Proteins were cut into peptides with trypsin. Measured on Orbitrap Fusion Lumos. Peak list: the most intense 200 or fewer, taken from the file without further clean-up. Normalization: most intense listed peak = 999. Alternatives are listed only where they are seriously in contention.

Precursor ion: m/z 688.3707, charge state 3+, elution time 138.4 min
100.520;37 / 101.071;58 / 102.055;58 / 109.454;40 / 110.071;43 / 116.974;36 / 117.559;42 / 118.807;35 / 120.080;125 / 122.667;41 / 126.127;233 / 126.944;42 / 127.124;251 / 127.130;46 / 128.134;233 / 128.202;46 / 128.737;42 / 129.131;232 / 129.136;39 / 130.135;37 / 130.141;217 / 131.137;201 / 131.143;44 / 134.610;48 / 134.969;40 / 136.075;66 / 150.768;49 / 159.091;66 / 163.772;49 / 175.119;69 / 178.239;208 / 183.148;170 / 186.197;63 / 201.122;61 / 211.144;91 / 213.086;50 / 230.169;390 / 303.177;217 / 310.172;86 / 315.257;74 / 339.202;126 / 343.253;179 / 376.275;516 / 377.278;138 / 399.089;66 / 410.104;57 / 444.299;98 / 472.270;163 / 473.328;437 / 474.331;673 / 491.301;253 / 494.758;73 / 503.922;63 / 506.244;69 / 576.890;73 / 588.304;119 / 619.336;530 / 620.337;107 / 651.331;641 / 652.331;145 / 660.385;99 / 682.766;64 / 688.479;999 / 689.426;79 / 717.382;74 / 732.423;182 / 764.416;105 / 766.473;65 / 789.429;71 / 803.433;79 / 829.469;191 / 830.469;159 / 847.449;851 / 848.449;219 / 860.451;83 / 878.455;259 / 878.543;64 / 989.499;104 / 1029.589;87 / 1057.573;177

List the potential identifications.
[TMT6plex]-QNFIDPLQNLC[Carbamidomethyl]DK[TMT6plex] [0.99]

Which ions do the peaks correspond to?
101.071,imm Q
120.080,imm F
126.127,tag reporter
127.124,tag reporter
127.130,tag reporter
128.134,tag reporter
129.131,tag reporter
129.136,tag reporter
130.135,tag reporter
130.141,tag reporter
131.137,tag reporter
131.143,tag reporter
183.148,PL-CO internal
211.144,PL internal
213.086,DP internal
230.169,cleaved tag
339.202,PLQ internal
376.275,y1
377.278,y1 iso1
472.270,b2
491.301,y2
494.758,y6-H2O^2
619.336,b3
620.337,b3 iso1
651.331,y3
652.331,y3 iso1
732.423,b4
764.416,y4
847.449,b5
848.449,b5 iso1
860.451,y5-H2O
878.455,y5

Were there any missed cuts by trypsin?
There are none.

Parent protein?
Endophilin-A2 (SH3GL1, A0ABI8AR65), residues 137 to 149.